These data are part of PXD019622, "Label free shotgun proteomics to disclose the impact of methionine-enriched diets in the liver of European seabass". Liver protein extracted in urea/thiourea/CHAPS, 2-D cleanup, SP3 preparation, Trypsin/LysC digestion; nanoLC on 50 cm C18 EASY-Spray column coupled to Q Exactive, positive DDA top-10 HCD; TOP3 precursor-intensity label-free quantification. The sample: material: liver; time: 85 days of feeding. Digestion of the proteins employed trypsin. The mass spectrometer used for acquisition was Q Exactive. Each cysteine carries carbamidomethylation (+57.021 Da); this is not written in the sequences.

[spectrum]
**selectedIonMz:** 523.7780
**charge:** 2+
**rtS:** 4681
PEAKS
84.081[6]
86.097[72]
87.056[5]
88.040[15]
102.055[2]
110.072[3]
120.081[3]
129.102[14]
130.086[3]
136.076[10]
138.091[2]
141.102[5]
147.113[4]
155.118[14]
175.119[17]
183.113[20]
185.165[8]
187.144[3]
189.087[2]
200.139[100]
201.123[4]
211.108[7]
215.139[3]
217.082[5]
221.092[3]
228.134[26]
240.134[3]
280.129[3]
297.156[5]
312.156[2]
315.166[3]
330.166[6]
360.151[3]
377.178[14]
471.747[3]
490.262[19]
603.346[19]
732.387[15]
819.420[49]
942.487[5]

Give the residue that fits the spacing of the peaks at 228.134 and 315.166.
Between the peaks lies a gap of 87.032, matching serine (S), for which the residue mass is 87.032.

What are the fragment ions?
a_2 200.139; imm L/I 86.097; y_7 819.420; b_2 228.134; internal LS-H2O 183.113; y_5 603.346; y_4 490.262; y_1 175.119; imm D 88.040; y_6 732.387; y_3 377.178; b_2-NH3 211.108; internal LSE 330.166; b_3-H2O 297.156; a_1 87.056; internal SE 217.082; internal LS 201.123; b_3 315.166; y_3-NH3 360.151; internal LSE-H2O 312.156; internal SE-CO 189.087; imm E 102.055

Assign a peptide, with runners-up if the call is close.
NLSELLSDR
Match confidence: very high
Alternatives: none found

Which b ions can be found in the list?
b2 and b3.